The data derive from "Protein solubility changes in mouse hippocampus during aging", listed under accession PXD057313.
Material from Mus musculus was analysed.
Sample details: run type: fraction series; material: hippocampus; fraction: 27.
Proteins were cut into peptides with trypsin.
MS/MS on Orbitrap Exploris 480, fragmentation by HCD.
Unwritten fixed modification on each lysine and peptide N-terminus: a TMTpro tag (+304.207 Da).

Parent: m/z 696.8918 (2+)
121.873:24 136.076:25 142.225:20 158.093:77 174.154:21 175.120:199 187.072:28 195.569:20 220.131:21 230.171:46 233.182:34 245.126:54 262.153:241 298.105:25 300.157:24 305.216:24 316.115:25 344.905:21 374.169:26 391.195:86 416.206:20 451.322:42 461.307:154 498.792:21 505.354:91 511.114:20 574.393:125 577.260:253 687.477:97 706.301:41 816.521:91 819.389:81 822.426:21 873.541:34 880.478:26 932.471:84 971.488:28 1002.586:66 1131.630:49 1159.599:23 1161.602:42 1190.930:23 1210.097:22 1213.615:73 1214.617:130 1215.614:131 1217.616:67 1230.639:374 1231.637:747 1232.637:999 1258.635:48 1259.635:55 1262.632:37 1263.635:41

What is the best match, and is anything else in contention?
RLLEGEESR 0.90

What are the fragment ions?
158.093 y1-NH3; 175.120 y1; 245.126 y2-NH3; 262.153 y2; 298.105 EGE-H2O internal; 300.157 LEG internal; 305.216 cleaved tag; 316.115 EGE internal; 374.169 y3-NH3; 391.195 y3; 461.307 b1; 574.393 b2; 577.260 y5; 687.477 b3; 706.301 y6; 816.521 b4; 819.389 y7; 873.541 b5; 932.471 y8; 1002.586 b6; 1131.630 b7

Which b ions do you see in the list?
b1, b2, b3, b4, b5, b6 and b7.

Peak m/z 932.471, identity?
You are looking at y8 at m/z 932.471, which corresponds to the last 8 residues (LLEGEESR), charge 1+.